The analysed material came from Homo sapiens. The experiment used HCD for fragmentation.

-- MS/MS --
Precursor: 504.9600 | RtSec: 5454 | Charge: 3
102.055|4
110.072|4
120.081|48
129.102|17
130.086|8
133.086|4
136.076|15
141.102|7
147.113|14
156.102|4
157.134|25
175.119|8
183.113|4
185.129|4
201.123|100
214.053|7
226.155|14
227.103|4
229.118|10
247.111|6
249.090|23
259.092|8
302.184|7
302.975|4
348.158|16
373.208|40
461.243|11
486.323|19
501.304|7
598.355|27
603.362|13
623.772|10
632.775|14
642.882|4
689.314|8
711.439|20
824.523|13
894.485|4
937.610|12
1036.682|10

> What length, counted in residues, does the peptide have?
The peptide has 13 residues.

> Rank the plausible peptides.
  DITM[Oxidation]VLILPKPEK: 99%

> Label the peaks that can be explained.
201.123: a2
373.208: y3
598.355: y5
249.090: internal-TM[Oxidation]
711.439: y6
129.102: y1-H2O
348.158: internal-TM[Oxidation]V
226.155: internal-PK
147.113: y1
824.523: y7
937.610: y8
461.243: internal-ITM[Oxidation]V
1036.682: y9
229.118: b2
130.086: y1-NH3
501.304: y4
247.111: internal-M[Oxidation]V
642.882: y11++
227.103: internal-PE
102.055: immonium E

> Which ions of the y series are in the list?
y1, y3, y4, y5, y6, y7, y8, y9 and y11.